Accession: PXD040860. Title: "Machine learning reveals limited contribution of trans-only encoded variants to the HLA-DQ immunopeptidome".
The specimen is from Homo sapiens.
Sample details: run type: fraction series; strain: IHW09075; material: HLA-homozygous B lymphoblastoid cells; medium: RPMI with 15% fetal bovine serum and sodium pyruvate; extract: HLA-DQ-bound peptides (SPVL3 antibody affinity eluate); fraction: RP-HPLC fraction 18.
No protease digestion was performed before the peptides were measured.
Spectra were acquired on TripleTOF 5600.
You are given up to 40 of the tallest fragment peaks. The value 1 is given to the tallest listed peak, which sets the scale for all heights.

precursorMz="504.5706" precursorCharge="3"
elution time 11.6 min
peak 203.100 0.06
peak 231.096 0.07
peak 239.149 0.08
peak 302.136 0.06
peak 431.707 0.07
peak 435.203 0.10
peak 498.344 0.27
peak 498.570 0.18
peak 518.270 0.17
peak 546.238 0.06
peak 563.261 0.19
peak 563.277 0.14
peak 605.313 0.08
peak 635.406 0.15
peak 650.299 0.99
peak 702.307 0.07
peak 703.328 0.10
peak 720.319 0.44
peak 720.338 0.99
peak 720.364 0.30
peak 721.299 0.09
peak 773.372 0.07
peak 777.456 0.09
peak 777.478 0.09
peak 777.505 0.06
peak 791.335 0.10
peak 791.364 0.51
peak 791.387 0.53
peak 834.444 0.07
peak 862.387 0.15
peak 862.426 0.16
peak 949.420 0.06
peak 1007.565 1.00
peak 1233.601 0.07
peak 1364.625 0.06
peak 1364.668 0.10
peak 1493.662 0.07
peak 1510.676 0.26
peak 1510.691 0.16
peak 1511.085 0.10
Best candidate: VRFDSDAASQRME - high
Mods: none; Error: +4.3 ppm; Explained intensity: 48%; Bond coverage: 9 of 12; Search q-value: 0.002; Protein: HLA class I histocompatibility antigen, A alpha chain (HLA-A, P04439); Position in protein: 58-70; Observed mass: 1510.690 Da
Matched peaks:
peak 203.100 0.06 = ?
peak 231.096 0.07 = ?
peak 239.149 0.08 = b2-NH3
peak 302.136 0.06 = ?
peak 431.707 0.07 = b8(2+)
peak 435.203 0.10 = y3
peak 498.344 0.27 = ?
peak 498.570 0.18 = p-H2O(3+)
peak 518.270 0.17 = b4
peak 546.238 0.06 = y4-NH3
peak 563.261 0.19 = y4
peak 563.277 0.14 = ?
peak 605.313 0.08 = b5
peak 635.406 0.15 = ?
peak 650.299 0.99 = y5
peak 702.307 0.07 = b6-H2O
peak 703.328 0.10 = b6-NH3
peak 720.319 0.44 = ?
peak 720.338 0.99 = b6
peak 720.364 0.30 = ?
peak 721.299 0.09 = ?
peak 773.372 0.07 = b7-H2O
peak 777.456 0.09 = ?
peak 777.478 0.09 = ?
peak 777.505 0.06 = ?
peak 791.335 0.10 = ?
peak 791.364 0.51 = b7
peak 791.387 0.53 = ?
peak 834.444 0.07 = ?
peak 862.387 0.15 = b8
peak 862.426 0.16 = ?
peak 949.420 0.06 = b9
peak 1007.565 1.00 = ?
peak 1233.601 0.07 = b11
peak 1364.625 0.06 = b12
peak 1364.668 0.10 = ?
peak 1493.662 0.07 = ?
peak 1510.676 0.26 = ?
peak 1510.691 0.16 = ?
peak 1511.085 0.10 = ?